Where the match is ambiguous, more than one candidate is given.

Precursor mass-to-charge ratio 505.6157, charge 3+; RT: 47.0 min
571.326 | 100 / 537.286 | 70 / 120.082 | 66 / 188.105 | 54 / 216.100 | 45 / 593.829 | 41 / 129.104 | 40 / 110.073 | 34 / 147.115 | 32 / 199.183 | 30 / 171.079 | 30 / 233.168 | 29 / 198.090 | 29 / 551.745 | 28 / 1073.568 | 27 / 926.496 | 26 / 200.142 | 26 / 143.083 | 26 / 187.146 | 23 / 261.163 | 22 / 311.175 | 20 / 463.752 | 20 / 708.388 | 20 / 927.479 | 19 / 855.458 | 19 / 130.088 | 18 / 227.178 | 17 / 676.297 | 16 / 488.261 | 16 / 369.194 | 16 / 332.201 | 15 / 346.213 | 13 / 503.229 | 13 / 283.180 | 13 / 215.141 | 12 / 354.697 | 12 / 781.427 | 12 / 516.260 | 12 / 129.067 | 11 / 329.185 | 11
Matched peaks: 110.073 is immonium H | 120.082 is immonium F | 129.104 is y1-18 | 130.088 is y1-17 | 147.115 is y1 | 187.146 is int(TI-28) | 188.105 is a2 | 198.090 is b2-18 | 199.183 is int(II-28) | 215.141 is int(TI) | 216.100 is b2 | 227.178 is int(II) | 233.168 is int(IF-28) | 261.163 is int(IF) | 311.175 is b3-18 | 329.185 is b3 | 332.201 is int(IFA) | 346.213 is y3 | 354.697 is y6^2 | 463.752 is y8^2 | 537.286 is y9^2 | 571.326 is y5 | 593.829 is y10^2 | 708.388 is y6 | 855.458 is y7 | 926.496 is y8 | 927.479 is b8-17 | 1073.568 is y9
Best candidate: NTIIFAFHPQAQK [99%]
Formula: C71H107N19O18
Precursor error: +13.9 ppm
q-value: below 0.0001
Precursor neutral mass: 1513.825 Da

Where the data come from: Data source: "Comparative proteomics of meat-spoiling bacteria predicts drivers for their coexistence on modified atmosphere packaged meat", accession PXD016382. Experimental condition: material: bacterial cells; medium: meat simulation medium; time: exponential growth phase. The peptides come from proteins digested with trypsin. Spectra from Q Exactive HF-X, fragmentation method HCD.